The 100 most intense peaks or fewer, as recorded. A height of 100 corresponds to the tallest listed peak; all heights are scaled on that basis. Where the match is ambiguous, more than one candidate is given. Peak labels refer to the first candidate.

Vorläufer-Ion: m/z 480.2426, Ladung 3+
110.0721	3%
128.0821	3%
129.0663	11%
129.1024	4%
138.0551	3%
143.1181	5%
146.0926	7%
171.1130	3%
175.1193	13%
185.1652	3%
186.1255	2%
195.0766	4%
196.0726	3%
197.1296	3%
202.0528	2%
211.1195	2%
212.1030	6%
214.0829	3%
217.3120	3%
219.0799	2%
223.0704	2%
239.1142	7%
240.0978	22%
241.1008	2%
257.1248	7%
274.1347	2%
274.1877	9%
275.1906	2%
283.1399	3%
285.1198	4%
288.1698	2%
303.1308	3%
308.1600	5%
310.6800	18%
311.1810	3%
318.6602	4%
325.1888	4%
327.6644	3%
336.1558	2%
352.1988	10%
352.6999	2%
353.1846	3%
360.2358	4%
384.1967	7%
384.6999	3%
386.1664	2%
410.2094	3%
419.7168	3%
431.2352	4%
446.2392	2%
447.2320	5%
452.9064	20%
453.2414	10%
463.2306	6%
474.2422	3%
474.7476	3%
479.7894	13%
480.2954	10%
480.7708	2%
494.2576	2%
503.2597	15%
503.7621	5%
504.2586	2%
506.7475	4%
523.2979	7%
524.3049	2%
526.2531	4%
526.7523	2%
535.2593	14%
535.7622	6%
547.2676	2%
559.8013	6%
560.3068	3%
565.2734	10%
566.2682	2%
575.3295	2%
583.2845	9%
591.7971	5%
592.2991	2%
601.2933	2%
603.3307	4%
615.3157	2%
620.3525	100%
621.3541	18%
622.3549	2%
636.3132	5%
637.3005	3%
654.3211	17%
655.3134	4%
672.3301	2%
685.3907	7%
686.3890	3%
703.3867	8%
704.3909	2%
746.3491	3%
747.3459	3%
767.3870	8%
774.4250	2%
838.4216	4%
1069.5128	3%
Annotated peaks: y1 +R 175.1193, y2 +K[Carbamidomethyl] 360.2358, y3 +Y 523.2979, y4 +P 620.3525, y4 2+ 310.6800, y5 +M[Oxidation] 767.3870, y5 2+ 384.1967, y6 +A 838.4216, y6 2+ 419.7168, y7 2+ +S 463.2306, y8 2+ +S 506.7475, y9 +G 1069.5128, y9 2+ 535.2593, y10 2+ +I 591.7971, b2 +QQ 257.1248, b6 601.2933, b7 +A 672.3301, y4-NH3 603.3307, y5-CH4SO 703.3867, y6-CH4SO 774.4250, y7-CH4SO 2+ 431.2352, y8-CH4SO 2+ 474.7476, y9-CH4SO 2+ 503.2597, y9-H2O 2+ 526.2531, y10-CH4SO 2+ 559.8013, b2-H2O 239.1142, b2-NH3 240.0978, b3-H2O 352.1988, b3-NH3 353.1846, b4-NH3 410.2094, b6-H2O 583.2845, b7-H2O 654.3211, b7-NH3 655.3134, p-H2O 3+ 474.2422, IG-CO internal 143.1181, IG internal 171.1130, AM[Oxidation] internal 219.0799, GSSA internal 303.1308, PYK[Carbamidomethyl] internal 446.2392, b2-NH3 isotope 241.1008, y4 2+ isotope 311.1810, y5 2+ isotope 384.6999, y9-CH4SO 2+ isotope 503.7621, y3 isotope 524.3049, y9-H2O 2+ isotope 526.7523, y9 2+ isotope 535.7622, y10-CH4SO 2+ isotope 560.3068, y10 2+ isotope 592.2991, y4 isotope 621.3541, y4 2nd isotope 622.3549, y5-CH4SO isotope 704.3909
Candidates, best first: {"QQIGSSAM[Oxidation]PYK[Carbamidomethyl]R": "high"}
Elemental formula: C60H99N19O20S; Error: +1.8 ppm; Intensity explained: 65%; Source protein: Adenylosuccinate lyase (ADSL, P30566); Order not fixed by the main ion series: none

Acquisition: The sample was sourced from Homo sapiens. Protein cleavage by trypsin. Acquisition: HCD on Q Exactive.